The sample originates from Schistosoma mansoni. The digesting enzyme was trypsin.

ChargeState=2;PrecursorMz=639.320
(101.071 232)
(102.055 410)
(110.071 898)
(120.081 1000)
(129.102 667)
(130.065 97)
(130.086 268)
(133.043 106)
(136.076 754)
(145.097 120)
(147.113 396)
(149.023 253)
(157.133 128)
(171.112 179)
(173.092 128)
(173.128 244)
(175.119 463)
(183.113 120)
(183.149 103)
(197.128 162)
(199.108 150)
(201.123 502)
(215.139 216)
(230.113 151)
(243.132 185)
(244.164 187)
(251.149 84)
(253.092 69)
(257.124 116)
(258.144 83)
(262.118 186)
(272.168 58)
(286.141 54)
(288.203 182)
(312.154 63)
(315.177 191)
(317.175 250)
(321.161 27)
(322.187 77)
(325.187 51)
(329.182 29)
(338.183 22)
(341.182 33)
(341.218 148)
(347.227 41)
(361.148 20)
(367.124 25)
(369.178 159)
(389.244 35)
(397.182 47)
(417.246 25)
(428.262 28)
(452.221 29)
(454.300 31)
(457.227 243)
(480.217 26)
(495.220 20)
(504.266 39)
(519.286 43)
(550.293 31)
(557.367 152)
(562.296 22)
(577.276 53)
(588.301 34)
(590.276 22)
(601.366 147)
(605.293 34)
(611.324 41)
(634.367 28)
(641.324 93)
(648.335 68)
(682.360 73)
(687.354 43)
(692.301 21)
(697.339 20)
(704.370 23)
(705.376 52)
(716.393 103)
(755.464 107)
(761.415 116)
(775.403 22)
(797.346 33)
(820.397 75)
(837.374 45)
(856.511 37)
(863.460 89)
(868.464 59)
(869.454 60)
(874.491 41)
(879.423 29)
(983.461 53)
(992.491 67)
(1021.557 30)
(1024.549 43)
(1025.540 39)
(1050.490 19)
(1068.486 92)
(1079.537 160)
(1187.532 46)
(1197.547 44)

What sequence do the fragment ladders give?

With m/z 639.320 and charge 2+, the precursor has a neutral mass of 1276.625 Da.

y ions, from the C-terminus, starting at water plus a proton (19.018):
y1 175.119: +156.101 = R
y2 288.203: +113.084 = L/I
y3 417.246: +129.043 = E
y5 601.366: +184.120 = perhaps A + L/I (order unknown)
y6 716.393: +115.027 = D
y7 863.460: +147.067 = F
y9 1079.537: +216.077 = perhaps D + T, or E + S (order unknown)
MH+ exceeds the last y ion by 198.10, corresponding to perhaps P + T (order unknown)

b ladder from the N-terminus, baseline proton = 1.007:
b2 199.108: +198.101 = perhaps P + T (order unknown)
b3 286.141: +87.033 = S

The complement of y 863.460 lies 129.04 from b 286.141: E

These singly charged ions give only part of the sequence: [gap 198.101]SEFD[gap 184.120]ELR. Leu and Ile weigh the same, so both are written L.

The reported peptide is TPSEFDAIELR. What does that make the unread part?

Gap 198.101 -> TP (198.100)
Gap 184.120 -> AI (184.121)
The peptide's calculated mass is 1276.630 Da.

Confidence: confident, 99%
Peaks accounted for: imm(E) 102.055; imm(F) 120.081; a2 171.112; y1 175.119; b2 199.108; a3 258.144; b3 286.141; y2 288.203; y3 417.246; y5 601.366; y6 716.393; y7 863.460; y9 1079.537